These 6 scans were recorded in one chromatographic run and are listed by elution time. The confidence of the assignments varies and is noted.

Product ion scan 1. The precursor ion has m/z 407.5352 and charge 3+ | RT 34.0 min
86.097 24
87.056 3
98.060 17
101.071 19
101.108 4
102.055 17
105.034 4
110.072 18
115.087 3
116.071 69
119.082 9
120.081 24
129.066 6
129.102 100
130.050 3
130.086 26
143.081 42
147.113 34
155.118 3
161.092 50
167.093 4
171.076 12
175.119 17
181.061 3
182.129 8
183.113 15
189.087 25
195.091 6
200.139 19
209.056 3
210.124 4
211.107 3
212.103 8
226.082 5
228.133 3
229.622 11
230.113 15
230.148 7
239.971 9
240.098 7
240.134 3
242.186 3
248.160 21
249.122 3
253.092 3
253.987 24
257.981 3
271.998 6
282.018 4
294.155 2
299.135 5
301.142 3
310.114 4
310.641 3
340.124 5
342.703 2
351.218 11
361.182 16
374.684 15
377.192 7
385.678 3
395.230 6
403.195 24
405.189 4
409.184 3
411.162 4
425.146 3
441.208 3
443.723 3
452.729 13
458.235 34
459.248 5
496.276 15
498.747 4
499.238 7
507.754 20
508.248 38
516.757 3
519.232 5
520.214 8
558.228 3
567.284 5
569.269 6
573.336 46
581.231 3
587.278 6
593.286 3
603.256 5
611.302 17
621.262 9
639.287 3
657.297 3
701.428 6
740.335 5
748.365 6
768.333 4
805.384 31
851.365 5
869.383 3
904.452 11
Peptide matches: {"TSQAAQTTQER": "70%", "another sequence or form": "30%"}
Annotated peaks: 161.092 -> a2+, 508.248 -> y9-NH3++, 189.087 -> b2+, 507.754 -> y9-H2O++, 101.071 -> immonium Q, 102.055 -> immonium E, 175.119 -> y1+, 452.729 -> y8++, 171.076 -> b2-H2O+, 904.452 -> y8+, 587.278 -> b6+, 569.269 -> b6-H2O+, 299.135 -> b3-H2O+, 441.208 -> b5-H2O+, 516.757 -> y9++, 443.723 -> y8-H2O++

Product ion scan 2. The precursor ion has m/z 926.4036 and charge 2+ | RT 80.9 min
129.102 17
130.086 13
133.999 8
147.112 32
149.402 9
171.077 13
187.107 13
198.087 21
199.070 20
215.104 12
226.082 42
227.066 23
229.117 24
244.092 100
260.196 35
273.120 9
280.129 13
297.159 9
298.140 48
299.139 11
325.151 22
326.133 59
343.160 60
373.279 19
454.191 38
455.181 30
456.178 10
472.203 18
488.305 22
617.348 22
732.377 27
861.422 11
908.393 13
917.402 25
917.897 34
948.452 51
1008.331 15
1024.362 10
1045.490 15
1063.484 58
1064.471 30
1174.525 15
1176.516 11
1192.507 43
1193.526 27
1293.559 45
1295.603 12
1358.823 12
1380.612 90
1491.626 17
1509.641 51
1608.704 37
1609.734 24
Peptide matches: {"QDVESTEDSEDEDILK": "99%"}
Calculated monoisotopic mass: 1850.7905 Da
Annotated peaks: 244.092 -> b2+, 1380.612 -> y12+, 343.160 -> b3+, 326.133 -> b3-NH3+, 1063.484 -> y9+, 948.452 -> y8+, 1509.641 -> y13+, 1293.559 -> y11+, 1192.507 -> y10+, 226.082 -> b2-H2O+, 454.191 -> b4-H2O+, 1608.704 -> y14+, 260.196 -> y2+, 917.897 -> precursor-NH3++, 147.112 -> y1+, 455.181 -> b4-NH3+, 732.377 -> y6+, 917.402 -> precursor-H2O++, 229.117 -> VE internal, 227.066 -> b2-NH3+, 617.348 -> y5+, 488.305 -> y4+, 325.151 -> b3-H2O+, 373.279 -> y3+, 472.203 -> b4+, 1491.626 -> y13-H2O+, 129.102 -> y1-H2O+, 187.107 -> DV-CO internal, 130.086 -> y1-NH3+, 215.104 -> DV internal, 861.422 -> y7+

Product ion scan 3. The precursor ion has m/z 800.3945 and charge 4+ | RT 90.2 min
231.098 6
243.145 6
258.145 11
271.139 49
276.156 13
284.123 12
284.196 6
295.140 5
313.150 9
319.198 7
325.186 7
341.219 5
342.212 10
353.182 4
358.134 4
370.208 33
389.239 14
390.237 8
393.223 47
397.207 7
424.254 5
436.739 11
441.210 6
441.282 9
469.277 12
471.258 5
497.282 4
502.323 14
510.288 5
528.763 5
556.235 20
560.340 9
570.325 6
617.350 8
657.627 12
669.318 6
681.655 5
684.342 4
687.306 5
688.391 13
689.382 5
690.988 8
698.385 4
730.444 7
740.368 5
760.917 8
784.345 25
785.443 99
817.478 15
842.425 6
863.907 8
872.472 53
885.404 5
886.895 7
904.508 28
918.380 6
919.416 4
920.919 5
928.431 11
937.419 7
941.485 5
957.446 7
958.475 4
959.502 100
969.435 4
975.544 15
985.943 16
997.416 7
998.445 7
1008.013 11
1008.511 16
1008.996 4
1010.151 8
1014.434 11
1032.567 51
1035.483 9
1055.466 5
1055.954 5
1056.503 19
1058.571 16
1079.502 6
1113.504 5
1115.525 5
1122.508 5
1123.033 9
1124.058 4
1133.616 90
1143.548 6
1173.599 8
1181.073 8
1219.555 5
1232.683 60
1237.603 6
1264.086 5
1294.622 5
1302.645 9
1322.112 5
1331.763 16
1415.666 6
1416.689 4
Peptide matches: {"AVPTNQDLDTEPKKETEEDVSSPADIIEK": "99%"}
Calculated monoisotopic mass: 3197.5463 Da
Annotated peaks: 959.502 -> y9+, 785.443 -> y7+, 872.472 -> y8+, 393.223 -> y7++, 556.235 -> PTNQD internal, 1008.511 -> y18++ M+1, 1058.571 -> y10+, 502.323 -> y4+, 389.239 -> y3+, 276.156 -> y2+, 688.391 -> y6+, 284.123 -> PAD internal, 1008.013 -> y18++, 436.739 -> y8++, 258.145 -> y2-H2O+, 313.150 -> PTN internal, 1302.645 -> y12+, 1173.599 -> y11+, 617.350 -> y5+, 1010.151 -> y27+++, 397.207 -> PADI internal, 937.419 -> b9-NH3+, 441.210 -> PTNQ internal, 669.318 -> PTNQDL internal, 1415.666 -> y25++, 941.485 -> y9-H2O+, 1294.622 -> y23++, 295.140 -> PTN-H2O internal, 510.288 -> PADII internal, 358.134 -> NQD internal

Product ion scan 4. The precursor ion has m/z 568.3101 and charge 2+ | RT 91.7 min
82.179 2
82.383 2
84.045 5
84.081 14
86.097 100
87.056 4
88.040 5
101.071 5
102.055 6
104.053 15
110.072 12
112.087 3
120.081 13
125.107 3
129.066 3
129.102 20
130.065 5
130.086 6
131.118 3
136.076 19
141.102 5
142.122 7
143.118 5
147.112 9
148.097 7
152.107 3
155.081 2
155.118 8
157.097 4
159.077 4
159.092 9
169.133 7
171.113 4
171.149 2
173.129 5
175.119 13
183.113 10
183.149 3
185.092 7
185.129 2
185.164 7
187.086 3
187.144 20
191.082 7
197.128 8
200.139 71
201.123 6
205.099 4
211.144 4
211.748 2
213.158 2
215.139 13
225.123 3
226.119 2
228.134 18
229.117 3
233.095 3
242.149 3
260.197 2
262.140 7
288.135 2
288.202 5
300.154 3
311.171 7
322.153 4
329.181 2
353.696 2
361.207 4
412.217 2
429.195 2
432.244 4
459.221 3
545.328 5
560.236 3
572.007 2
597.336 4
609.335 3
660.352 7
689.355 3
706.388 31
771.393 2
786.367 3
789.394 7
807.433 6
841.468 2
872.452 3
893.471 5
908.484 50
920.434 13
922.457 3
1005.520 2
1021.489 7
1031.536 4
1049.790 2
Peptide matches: {"NITTPSIFSR": "95%"}
Calculated monoisotopic mass: 1134.6033 Da
Annotated peaks: 86.097 -> immonium L/I, 200.139 -> a2+, 908.484 -> y8+, 706.388 -> y6+, 187.144 -> IT-CO internal, 228.134 -> b2+, 175.119 -> y1+, 215.139 -> IT internal, 120.081 -> immonium F, 183.113 -> SI-H2O internal, 197.128 -> IT-H2O internal, 311.171 -> b3-H2O+, 185.092 -> PS internal, 201.123 -> SI internal, 807.433 -> y7+, 173.129 -> SI-CO internal, 157.097 -> PS-CO internal, 87.056 -> a1+, 689.355 -> y6-NH3+, 112.087 -> immonium R-NH3, 300.154 -> TTP internal, 609.335 -> y5+, 353.696 -> y6++, 412.217 -> b4-H2O+, 329.181 -> b3+

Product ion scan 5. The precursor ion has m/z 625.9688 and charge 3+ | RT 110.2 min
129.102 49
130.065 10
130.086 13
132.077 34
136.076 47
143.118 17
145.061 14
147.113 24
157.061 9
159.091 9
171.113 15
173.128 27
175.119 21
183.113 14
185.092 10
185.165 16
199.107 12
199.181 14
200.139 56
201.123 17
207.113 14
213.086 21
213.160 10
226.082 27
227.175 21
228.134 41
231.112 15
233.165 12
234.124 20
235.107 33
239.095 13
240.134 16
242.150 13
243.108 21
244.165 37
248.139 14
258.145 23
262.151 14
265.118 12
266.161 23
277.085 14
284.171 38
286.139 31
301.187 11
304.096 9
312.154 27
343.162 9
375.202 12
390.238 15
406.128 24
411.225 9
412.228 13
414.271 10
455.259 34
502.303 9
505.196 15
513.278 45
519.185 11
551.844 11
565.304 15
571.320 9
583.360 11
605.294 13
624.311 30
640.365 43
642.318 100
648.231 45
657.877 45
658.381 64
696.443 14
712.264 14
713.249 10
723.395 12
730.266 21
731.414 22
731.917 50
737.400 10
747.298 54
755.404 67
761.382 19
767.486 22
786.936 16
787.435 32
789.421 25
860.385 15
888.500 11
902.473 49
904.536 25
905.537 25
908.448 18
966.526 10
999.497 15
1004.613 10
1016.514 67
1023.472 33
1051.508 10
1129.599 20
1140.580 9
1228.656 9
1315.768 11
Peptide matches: {"NQM[+15.9949]EEVINFLETQHK": "99%"}
Calculated monoisotopic mass: 1874.8833 Da
Annotated peaks: 642.318 -> y5+, 755.404 -> y6+, 1016.514 -> y8+, 747.298 -> b6+, 902.473 -> y7+, 129.102 -> y1-H2O+, 513.278 -> y4+, 648.231 -> b5+, 284.171 -> y2+, 624.311 -> y5-H2O+, 226.082 -> b2-NH3+, 147.113 -> y1+, 406.128 -> M[+15.9949]EE internal, 266.161 -> y2-H2O+, 243.108 -> b2+, 730.266 -> b6-NH3+, 1129.599 -> y9+, 505.196 -> M[+15.9949]EEV internal, 565.304 -> y9++, 860.385 -> b7+, 999.497 -> y8-NH3+, 248.139 -> y4-H2O++, 412.228 -> y3+, 130.086 -> y1-NH3+, 375.202 -> INF internal, 519.185 -> b4+, 737.400 -> y6-H2O+
Apparently also in the isolation window: DGIQFPDVVHALKPNPK [z=3] - 244.165 -> y2+, 286.139 -> b3+, 455.259 -> y4+, 583.360 -> y5+, 696.443 -> y6+, 904.536 -> y8+

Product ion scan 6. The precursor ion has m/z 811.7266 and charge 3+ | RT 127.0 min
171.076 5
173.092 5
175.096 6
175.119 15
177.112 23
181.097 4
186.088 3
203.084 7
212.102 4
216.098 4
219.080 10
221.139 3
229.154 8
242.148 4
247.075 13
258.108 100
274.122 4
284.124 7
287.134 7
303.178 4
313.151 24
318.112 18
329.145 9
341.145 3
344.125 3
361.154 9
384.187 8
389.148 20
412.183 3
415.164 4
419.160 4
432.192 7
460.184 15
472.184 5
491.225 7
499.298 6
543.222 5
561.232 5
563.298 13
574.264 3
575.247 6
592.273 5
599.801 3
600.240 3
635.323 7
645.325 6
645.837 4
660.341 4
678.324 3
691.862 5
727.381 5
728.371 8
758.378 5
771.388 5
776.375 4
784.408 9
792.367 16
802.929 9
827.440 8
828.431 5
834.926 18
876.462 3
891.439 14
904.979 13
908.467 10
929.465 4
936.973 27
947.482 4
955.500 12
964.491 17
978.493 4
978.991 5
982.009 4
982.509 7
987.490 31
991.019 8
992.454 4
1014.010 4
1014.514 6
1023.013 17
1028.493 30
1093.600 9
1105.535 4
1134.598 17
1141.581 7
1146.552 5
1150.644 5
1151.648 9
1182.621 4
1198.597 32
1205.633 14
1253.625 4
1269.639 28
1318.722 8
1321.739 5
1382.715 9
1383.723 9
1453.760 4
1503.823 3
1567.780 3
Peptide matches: {"AADMATGFTNALAGLHVNDM[+15.9949]IQR": "99%"}
Calculated monoisotopic mass: 2432.1577 Da
Annotated peaks: 258.108 -> b3+, 1198.597 -> y10+, 987.490 -> y18++, 1028.493 -> y8+, 1269.639 -> y11+, 936.973 -> y17++, 389.148 -> b4+, 834.926 -> y15++, 318.112 -> ADM internal, 1023.013 -> y19++, 1134.598 -> y10-CH4SO+, 964.491 -> y8-CH4SO+, 792.367 -> y6+, 175.119 -> y1+, 460.184 -> b5+, 891.439 -> y7+, 1205.633 -> y11-CH4SO+, 247.075 -> DM internal, 563.298 -> y4+, 904.979 -> y17-CH4SO++, 955.500 -> y18-CH4SO++, 908.467 -> y16++, 219.080 -> DM-CO internal, 361.154 -> a4+, 784.408 -> y14++, 1383.723 -> y12+ M+1, 329.145 -> VND internal, 1382.715 -> y12+, 802.929 -> y15-CH4SO++, 827.440 -> y7-CH4SO+, 1318.722 -> y12-CH4SO+, 991.019 -> y19-CH4SO++, 728.371 -> y6-CH4SO+, 203.084 -> MA internal, 635.323 -> y11++, 1141.581 -> y9+, 287.134 -> TNA internal, 432.192 -> a5+, 1014.514 -> y19-NH3++, 499.298 -> y4-CH4SO+, 173.092 -> AT internal, 691.862 -> y12++, 561.232 -> b6+, 543.222 -> b6-H2O+, 978.991 -> y18-NH3++, 727.381 -> y13++, 303.178 -> y2+, 1453.760 -> y13+, 1014.010 -> y19-H2O++, 242.148 -> IQ internal, 419.160 -> DMAT internal, 216.098 -> TN internal, 978.493 -> y18-H2O++, 876.462 -> y16-CH4SO++, 678.324 -> y5+, 1567.780 -> y14+, 599.801 -> y10++, 186.088 -> NA internal, 600.240 -> b7-H2O+

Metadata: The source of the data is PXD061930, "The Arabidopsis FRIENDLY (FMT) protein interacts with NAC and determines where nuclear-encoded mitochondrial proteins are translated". Sample organism: Arabidopsis thaliana. The study asks which proteins are near the Arabidopsis FRIENDLY (FMT) protein during translation, using TurboID proximity labelling. Seedlings expressing Turbo-FMT or the Turbo-YFP control were labelled with biotin, with or without prior cycloheximide to block translation. Biotinylated proteins were purified and identified by LC-MS/MS. The sample: material: seedlings; time: 8 days growth, 6 h biotin labelling; medium: liquid medium; extract: streptavidin-purified biotinylated proteins, on-bead trypsin digest. Proteolysis was carried out with trypsin. Instrument used: Q Exactive Plus.